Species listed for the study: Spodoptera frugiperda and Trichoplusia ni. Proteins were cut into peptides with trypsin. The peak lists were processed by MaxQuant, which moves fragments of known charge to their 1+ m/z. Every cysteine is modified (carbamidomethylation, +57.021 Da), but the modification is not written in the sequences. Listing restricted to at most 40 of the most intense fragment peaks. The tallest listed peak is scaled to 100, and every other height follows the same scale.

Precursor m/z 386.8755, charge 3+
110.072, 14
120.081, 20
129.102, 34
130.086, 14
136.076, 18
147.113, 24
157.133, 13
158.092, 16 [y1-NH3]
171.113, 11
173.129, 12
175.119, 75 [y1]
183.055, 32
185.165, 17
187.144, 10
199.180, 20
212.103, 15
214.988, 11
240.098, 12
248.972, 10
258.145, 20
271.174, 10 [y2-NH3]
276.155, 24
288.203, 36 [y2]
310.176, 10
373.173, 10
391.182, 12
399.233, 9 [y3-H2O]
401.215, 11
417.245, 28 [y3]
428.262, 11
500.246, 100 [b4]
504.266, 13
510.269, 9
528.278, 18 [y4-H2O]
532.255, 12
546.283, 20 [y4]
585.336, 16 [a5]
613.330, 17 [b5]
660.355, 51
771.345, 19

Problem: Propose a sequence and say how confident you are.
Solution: IRDDLEELR 0.99

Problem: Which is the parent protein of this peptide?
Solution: Tenascin-like protein (LOC118263566, A0A9R0E8I2, Spodoptera frugiperda), residues 3075 to 3083; number of other genes with the same peptide: 2.

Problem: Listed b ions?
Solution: b4 and b5.